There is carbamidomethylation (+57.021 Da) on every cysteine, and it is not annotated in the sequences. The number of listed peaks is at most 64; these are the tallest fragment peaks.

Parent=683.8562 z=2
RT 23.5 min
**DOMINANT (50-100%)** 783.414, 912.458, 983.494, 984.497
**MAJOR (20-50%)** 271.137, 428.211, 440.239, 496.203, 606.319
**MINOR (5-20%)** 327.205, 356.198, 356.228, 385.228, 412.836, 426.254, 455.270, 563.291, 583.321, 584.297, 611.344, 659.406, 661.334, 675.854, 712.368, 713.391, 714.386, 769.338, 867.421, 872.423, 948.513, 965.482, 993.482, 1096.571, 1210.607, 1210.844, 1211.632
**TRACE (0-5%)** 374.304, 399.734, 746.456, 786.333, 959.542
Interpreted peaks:
271.137,b3
428.211,internal-NLAE
455.270,b5
583.321,y5
584.297,b6
712.368,y6
783.414,y7
867.421,b9-H2O
912.458,y8
965.482,y9-H2O
983.494,y9
984.497,y9 iso1
1096.571,y10
1210.607,y11
Suggested sequence: GVNLAEAETGHIR, 0.99
Molecular formula: C57H95N19O20 | Theoretical neutral mass: 1365.7001 Da | Explained intensity: 56% | Neutral mass: 1365.698 Da | Order not shown by the fragments: G1-V2, T9-R13

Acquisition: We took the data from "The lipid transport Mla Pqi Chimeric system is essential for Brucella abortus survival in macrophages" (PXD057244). This sample is of Brucella abortus origin. Conditions of this sample: material: cell lysate; extract: Strep-tag affinity pull-down of MpcA (MagStrep XT beads). The sample was digested using trypsin. Instrument of acquisition: timsTOF Pro.